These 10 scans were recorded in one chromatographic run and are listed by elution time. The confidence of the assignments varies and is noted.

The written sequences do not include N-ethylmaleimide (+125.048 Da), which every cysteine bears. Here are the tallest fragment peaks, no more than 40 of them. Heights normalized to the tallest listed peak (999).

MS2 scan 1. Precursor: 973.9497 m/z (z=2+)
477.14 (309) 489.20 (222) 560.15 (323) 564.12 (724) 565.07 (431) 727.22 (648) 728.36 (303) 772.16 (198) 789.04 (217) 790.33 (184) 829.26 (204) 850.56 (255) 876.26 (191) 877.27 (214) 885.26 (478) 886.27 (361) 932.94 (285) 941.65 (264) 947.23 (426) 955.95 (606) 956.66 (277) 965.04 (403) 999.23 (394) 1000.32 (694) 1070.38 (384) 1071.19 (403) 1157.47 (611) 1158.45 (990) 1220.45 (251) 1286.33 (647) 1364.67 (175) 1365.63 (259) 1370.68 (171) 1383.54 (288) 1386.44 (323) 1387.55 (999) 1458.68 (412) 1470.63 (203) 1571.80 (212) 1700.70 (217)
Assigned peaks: 477.14 (y4) | 564.12 (y5 +S) | 727.22 (y6 +Y) | 885.26 (y8 +GT) | 1000.32 (y9 +N[+0.9840]) | 1071.19 (y10 +A) | 1158.45 (y11 +S) | 1286.33 (y12 +Q) | 1387.55 (y13 +T) | 1458.68 (y14 +A) | 1571.80 (y15 +L) | 1700.70 (y16 +E) | 489.20 (b4) | 560.15 (b5 +A) | 876.26 (b8 +TQS) | 947.23 (b9 +A) | 1220.45 (b12 +N[+0.9840]GT) | 1383.54 (b13 +Y) | 1470.63 (b14 +S) | 772.16 (b7-NH3) | 1365.63 (b13-H2O) | 965.04 (prec-H2O++) | 728.36 (y6 13C)
Shortlist:
1. M[+15.9949]VELATQSAN[+0.9840]GTYSSTNR	0.80
2. M[+15.9949]VELATQ[+0.9840]SANGTYSSTNR	0.05

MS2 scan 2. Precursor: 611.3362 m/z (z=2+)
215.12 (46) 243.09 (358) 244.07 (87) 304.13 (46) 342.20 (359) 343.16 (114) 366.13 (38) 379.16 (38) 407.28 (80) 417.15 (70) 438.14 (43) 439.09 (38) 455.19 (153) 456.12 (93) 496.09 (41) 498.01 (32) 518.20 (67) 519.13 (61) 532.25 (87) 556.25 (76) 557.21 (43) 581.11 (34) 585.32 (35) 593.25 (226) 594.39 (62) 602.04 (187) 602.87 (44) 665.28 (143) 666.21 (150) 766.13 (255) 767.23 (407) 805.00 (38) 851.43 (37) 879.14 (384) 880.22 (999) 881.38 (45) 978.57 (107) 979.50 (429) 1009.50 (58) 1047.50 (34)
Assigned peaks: 304.13 (y2 +ER) | 417.15 (y3 +L) | 518.20 (y4 +T) | 665.28 (y5 +F) | 978.57 (y8 +VIT) | 243.09 (b3 +NGA) | 342.20 (b4 +V) | 455.19 (b5 +I) | 556.25 (b6 +T) | 438.14 (b5-NH3) | 215.12 (a3) | 602.04 (prec-H2O++)
Shortlist:
1. NGAVITFTLER at M+1	0.99
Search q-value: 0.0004

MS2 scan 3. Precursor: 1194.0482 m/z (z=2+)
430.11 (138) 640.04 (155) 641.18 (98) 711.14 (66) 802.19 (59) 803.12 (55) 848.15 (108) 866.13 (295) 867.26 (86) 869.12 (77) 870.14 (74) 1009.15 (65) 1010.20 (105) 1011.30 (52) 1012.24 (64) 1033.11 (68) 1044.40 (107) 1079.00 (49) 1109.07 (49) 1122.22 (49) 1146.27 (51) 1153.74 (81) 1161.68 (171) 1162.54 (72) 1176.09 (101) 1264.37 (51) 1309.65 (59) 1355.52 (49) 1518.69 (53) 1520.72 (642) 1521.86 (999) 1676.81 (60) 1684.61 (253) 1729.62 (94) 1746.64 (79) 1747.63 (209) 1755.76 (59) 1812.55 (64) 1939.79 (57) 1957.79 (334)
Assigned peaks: 430.11 (y4) | 640.04 (y6 +PL) | 711.14 (y7 +A) | 1161.68 (y11) | 1520.72 (y14 +PDF) | 1044.40 (y19++) | 1109.07 (y20++ +E) | 1355.52 (b12) | 1518.69 (b13 +Y) | 1676.81 (b15 +GT) | 1747.63 (b16 +A) | 1957.79 (b18 +PL) | 1729.62 (b16-H2O) | 1939.79 (b18-H2O) | 1162.54 (y11 13C)
Shortlist:
1. VAEM[+15.9949]Q[+0.9840]GAYPDFEYGTAPLPEGK	0.85
2. anything else	0.15
Mass error: +6.0 ppm

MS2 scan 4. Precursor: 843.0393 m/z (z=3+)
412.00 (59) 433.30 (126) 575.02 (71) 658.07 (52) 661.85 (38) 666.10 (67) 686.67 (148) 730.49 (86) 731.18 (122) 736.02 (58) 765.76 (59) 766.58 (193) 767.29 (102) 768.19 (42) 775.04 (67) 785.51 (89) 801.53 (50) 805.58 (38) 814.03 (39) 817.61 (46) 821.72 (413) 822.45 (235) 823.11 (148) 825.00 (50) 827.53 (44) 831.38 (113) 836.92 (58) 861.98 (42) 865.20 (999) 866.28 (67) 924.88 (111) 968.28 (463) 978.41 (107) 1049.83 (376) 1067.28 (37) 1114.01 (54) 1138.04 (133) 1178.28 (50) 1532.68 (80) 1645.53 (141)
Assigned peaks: 865.20 (y7) | 978.41 (y8 +L) | 1049.83 (y9 +A) | 658.07 (y11++ +HE) | 686.67 (y12++ +G) | 412.00 (b4-NH3) | 575.02 (b5-NH3) | 821.72 (b14-H2O++) | 433.30 (y7++ or y11-H2O+++) | 866.28 (y7 13C)
Shortlist:
1. QGDQYSCM[+15.9949]VGHEALPMNFTQK at M+2	0.85
2. anything else	0.15
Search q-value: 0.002

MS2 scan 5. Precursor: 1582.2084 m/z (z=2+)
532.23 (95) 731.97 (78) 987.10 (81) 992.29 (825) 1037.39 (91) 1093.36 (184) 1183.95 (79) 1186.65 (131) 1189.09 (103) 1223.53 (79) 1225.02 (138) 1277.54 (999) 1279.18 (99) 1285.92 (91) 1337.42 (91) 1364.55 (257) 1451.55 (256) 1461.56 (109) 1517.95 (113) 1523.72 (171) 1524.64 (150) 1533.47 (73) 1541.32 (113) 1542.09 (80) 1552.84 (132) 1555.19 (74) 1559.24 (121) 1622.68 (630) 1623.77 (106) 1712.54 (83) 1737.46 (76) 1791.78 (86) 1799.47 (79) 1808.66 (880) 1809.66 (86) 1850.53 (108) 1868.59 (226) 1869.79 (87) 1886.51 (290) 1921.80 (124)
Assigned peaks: 532.23 (y5) | 992.29 (y9) | 1093.36 (y10 +T) | 1277.54 (y12 +PS) | 1364.55 (y13 +S) | 1451.55 (y14 +S) | 1622.68 (y16 +GN) | 1808.66 (y17 +W) | 1921.80 (y18 +I) | 1791.78 (y17-NH3) | 1223.53 (b11-NH3) | 1623.77 (y16 13C) | 1809.66 (y17 13C)
Shortlist:
1. M[+15.9949]YIANATGCSSIWGNSSPSTPYTVDANGR at M+2	0.80
2. M[+15.9949]YIAN[+0.9840]ATGCSSIWGNSSPSTPYTVDANGR at M+1	0.10
Either deamidation, or the instrument picked a heavier isotope.

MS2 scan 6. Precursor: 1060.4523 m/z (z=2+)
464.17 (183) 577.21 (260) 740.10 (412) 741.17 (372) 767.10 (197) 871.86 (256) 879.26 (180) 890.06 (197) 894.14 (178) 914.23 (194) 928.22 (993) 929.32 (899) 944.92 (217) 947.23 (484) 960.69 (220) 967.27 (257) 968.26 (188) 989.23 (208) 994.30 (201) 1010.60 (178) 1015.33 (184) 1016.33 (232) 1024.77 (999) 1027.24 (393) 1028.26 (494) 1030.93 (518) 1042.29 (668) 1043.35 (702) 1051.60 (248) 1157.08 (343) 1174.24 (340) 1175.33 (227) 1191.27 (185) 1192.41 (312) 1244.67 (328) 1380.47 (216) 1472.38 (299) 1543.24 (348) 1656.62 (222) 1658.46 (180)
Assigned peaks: 464.17 (y4) | 577.21 (y5 +L) | 740.10 (y6 +Y) | 928.22 (y8 +GM) | 1027.24 (y9 +V) | 894.14 (y15++) | 967.27 (y16++ +F) | 1024.77 (y17++ +N[+0.9840]) | 1192.41 (b10) | 1380.47 (b12 +GM) | 1543.24 (b13 +Y) | 1656.62 (b14 +L) | 947.23 (b8-NH3) | 1174.24 (b10-H2O) | 1051.60 (prec-H2O++)
Shortlist:
1. AN[+0.9840]FEGECSEVGMYLAM[+15.9949]AR	0.70
2. ANFEGECSEVGMYLAM[+15.9949]AR at M+1	0.20
Either deamidation, or the instrument picked a heavier isotope.

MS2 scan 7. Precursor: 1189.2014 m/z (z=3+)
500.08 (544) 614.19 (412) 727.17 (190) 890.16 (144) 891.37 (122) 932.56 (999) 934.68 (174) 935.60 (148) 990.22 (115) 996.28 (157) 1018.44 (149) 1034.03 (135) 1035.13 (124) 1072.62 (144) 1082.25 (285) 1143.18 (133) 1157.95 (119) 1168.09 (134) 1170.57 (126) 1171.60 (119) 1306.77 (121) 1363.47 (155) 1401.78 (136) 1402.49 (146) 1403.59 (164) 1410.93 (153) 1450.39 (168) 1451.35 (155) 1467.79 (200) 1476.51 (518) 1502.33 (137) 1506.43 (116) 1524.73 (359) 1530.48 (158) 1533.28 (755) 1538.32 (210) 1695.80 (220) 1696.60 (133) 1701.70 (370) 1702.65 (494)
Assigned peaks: 500.08 (y4) | 614.19 (y5 +N) | 727.17 (y6 +L) | 890.16 (y7 +Y) | 1363.47 (y11) | 1450.39 (y12 +S) | 1695.80 (y15 +GTS) | 932.56 (y17++ +PA) | 1018.44 (y19++ +GN) | 1082.25 (y21++ +GA) | 934.68 (b17++) | 1451.35 (y12 13C) | 1696.60 (y15 13C)
Shortlist:
1. IYVDAVINHM[+15.9949]CGAGNPAGTSSTCGSYLNPNNR at M+3	0.65
2. IYVDAVINHMCGSGNPAGTSSTCGSYLNPNNR at M+3	0.20
Another sequence also explains some of the peaks.

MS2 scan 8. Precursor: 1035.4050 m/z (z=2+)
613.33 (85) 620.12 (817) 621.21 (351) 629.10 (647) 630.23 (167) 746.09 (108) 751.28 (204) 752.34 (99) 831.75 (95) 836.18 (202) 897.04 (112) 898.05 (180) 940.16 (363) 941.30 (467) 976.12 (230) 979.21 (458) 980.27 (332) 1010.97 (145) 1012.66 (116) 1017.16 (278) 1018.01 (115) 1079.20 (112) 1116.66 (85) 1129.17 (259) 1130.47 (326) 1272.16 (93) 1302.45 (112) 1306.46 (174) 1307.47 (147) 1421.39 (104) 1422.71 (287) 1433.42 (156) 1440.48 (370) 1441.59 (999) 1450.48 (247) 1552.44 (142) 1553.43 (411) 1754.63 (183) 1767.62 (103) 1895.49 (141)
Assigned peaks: 620.12 (y5) | 751.28 (y6 +M) | 979.21 (y7 +C) | 1306.46 (y9 +CV) | 1421.39 (y10 +D) | 1552.44 (y11 +M) | 1450.48 (b11) | 1767.62 (b14 +PGY) | 1895.49 (b15 +Q) | 746.09 (b7-H2O) | 1302.45 (b10-NH3) | 1433.42 (b11-NH3) | 621.21 (y5 13C) | 752.34 (y6 13C) | 980.27 (y7 13C) | 1307.47 (y9 13C)
Shortlist:
1. MDN[+0.9840]GVMDCVCMPGYQR	0.90
Mass error: +6.4 ppm

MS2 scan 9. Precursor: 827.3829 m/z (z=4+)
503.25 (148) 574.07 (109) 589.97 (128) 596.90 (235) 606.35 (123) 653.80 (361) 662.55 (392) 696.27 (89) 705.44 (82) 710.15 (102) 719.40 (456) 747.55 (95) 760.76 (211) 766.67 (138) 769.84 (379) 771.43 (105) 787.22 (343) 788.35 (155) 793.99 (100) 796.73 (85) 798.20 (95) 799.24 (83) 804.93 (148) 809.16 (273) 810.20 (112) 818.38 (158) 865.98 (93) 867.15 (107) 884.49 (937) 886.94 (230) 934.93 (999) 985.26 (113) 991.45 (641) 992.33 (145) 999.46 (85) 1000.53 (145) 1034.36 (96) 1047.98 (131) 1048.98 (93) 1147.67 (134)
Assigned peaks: 985.26 (y8) | 884.49 (y15++) | 934.93 (y16++ +T) | 991.45 (y17++ +I) | 1047.98 (y18++ +L) | 606.35 (b11++) | 719.40 (b13++ +LI) | 769.84 (b14++ +T) | 818.38 (b15++ +P)
Shortlist:
1. DGSFHHTCGGSLITPDWVLTAGHCISTSR at M+1	0.60
2. anything else	0.40

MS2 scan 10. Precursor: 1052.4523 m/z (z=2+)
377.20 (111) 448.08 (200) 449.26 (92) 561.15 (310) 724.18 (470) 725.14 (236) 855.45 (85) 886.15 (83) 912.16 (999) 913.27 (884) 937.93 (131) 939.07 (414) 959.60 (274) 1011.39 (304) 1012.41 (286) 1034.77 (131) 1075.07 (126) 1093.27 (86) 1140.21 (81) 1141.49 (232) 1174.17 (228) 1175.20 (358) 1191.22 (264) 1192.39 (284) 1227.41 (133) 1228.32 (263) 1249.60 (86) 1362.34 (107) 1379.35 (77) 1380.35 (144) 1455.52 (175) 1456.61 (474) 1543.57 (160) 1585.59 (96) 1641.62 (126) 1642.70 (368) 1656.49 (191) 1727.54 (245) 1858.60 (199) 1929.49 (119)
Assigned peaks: 377.20 (y3 +MAR) | 448.08 (y4 +A) | 561.15 (y5 +L) | 724.18 (y6 +Y) | 855.45 (y7 +M) | 912.16 (y8 +G) | 1011.39 (y9 +V) | 1227.41 (y11 +SE) | 1455.52 (y12 +C) | 1641.62 (y14 +GE) | 886.15 (y15++ +E) | 959.60 (y16++ +F) | 1093.27 (b9) | 1192.39 (b10 +V) | 1380.35 (b12 +GM) | 1543.57 (b13 +Y) | 1656.49 (b14 +L) | 1727.54 (b15 +A) | 1858.60 (b16 +M) | 1929.49 (b17 +A) | 1175.20 (b10-NH3) | 1362.34 (b12-H2O) | 725.14 (y6 13C)
Shortlist:
1. AN[+0.9840]FEGECSEVGMYLAMAR	0.90
Mass error: +7.3 ppm

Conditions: Peptides were produced with trypsin as the protease. Fragmentation was carried out by CID, with Orbitrap Fusion Lumos as the instrument. Low-resolution MS/MS; allow 0.5 m/z on fragment masses.